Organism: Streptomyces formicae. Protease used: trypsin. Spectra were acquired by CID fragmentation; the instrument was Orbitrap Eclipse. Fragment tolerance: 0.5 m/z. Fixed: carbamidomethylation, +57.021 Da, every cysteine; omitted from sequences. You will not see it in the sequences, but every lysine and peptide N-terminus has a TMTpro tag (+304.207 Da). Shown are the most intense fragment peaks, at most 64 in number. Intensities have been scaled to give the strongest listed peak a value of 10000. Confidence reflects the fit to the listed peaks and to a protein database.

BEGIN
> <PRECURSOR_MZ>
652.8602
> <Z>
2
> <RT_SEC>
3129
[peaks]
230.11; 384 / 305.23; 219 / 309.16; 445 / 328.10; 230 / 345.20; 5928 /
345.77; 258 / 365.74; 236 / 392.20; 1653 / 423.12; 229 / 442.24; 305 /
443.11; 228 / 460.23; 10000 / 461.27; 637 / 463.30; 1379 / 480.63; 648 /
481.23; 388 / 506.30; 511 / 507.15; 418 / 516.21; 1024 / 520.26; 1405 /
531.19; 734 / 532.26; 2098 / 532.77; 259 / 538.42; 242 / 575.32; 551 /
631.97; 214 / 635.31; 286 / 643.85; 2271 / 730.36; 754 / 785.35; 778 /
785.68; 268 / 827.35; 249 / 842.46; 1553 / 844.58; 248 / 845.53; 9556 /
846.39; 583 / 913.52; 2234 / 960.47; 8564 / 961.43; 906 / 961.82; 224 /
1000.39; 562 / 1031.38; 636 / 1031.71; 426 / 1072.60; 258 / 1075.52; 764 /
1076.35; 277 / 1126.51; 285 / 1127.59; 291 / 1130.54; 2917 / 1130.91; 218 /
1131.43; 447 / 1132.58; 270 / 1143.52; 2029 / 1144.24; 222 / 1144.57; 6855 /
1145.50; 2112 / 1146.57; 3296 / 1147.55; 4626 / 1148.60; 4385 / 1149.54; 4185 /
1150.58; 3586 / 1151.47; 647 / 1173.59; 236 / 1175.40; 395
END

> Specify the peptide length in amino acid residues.
It contains 10 residues.

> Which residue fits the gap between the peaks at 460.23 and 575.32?
Peak-to-peak difference 115.09; matches aspartate (D), residue mass 115.03.

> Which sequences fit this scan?
SAGPLDDAVR
Probability correct: 99%
Close rivals: -

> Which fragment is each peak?
460.23: y4
845.53: b6
960.47: b7
345.20: y3
1130.54: b9
643.85: p-18^2+
913.52: y9
392.20: b1
842.46: y8
520.26: b3
463.30: b2
961.43: b7 iso1
785.35: y7
730.36: b5
461.27: y4 iso1
1031.38: b8
846.39: b6 iso1
575.32: y5
442.24: y4-18
827.35: b6-18
328.10: y3-17

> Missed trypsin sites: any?
Zero missed sites.

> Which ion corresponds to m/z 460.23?
The peak at m/z 460.23 is assigned to y4, which represents the last 4 residues (DAVR), charge 1+.

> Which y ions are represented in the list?
y3, y4, y5, y7, y8 and y9.